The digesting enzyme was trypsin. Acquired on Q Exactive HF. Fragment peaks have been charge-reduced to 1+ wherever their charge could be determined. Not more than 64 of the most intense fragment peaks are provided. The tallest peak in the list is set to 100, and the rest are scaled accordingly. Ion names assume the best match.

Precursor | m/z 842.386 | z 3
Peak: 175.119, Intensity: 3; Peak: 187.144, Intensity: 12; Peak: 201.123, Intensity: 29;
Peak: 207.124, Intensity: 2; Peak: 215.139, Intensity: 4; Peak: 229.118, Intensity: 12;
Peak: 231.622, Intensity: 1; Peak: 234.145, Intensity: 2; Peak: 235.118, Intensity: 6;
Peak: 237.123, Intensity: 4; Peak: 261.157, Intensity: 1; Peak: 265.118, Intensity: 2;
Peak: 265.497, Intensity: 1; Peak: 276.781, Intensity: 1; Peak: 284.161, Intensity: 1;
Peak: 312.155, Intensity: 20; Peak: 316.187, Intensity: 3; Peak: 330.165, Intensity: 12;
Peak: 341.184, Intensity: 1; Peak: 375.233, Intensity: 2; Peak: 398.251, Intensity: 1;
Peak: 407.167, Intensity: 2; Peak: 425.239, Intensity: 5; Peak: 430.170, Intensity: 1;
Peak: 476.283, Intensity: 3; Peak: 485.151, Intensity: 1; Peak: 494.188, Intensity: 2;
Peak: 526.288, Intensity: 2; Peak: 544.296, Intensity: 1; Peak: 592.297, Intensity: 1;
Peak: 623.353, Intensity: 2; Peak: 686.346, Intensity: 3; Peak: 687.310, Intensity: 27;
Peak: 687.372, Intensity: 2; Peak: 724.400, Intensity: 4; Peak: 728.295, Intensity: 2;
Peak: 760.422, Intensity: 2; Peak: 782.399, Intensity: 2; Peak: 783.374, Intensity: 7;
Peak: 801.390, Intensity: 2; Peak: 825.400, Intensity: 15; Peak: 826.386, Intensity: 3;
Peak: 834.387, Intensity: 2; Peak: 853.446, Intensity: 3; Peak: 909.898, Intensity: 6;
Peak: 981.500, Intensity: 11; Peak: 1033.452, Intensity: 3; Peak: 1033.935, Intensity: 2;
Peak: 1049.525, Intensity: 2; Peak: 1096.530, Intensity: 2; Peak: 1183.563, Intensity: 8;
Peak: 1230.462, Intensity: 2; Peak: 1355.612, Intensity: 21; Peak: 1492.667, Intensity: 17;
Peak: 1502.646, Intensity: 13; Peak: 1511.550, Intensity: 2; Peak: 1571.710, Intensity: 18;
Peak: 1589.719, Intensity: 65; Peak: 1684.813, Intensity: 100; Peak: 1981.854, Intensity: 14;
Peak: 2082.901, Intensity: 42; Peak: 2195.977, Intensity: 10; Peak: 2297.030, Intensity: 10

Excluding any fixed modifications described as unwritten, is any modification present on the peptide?
Yes, list deamidation on N14.

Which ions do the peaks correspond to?
ion	m/z
y1	175.119
y3	375.233
y4	476.283
y5	623.353
y6	724.400
y7	853.446
y9	981.500
y10	1096.530
y11	1183.563
y13	1355.612
y14	1492.667
y15	1589.719
y17^2	909.898
y18	1981.854
y19	2082.901
y20	2195.977
y21	2297.030
b2	229.118
b3	330.165
b5	544.296
y15-H2O	1571.710
b3-H2O	312.155
b4-H2O	425.239
b5-H2O	526.288
a2	201.123
internal IT-CO	187.144
internal PH-CO	207.124
internal IT	215.139
internal PH	235.118
internal TY-CO	237.123
internal TY	265.118
internal TIT	316.187
internal DPHG	407.167
internal TYND	494.188

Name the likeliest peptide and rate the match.
DITITYNDPHGDSN[+0.9840]GAETFTSIR (confident)

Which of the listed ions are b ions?
b2, b3 and b5.

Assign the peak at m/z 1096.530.
The peak at m/z 1096.530 is the ion y10, which here means the last 10 residues (NGAETFTSIR), charge 1+.

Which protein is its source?
Uncharacterized protein (NVIE_016740, A0A060HS03), residues 431 to 453.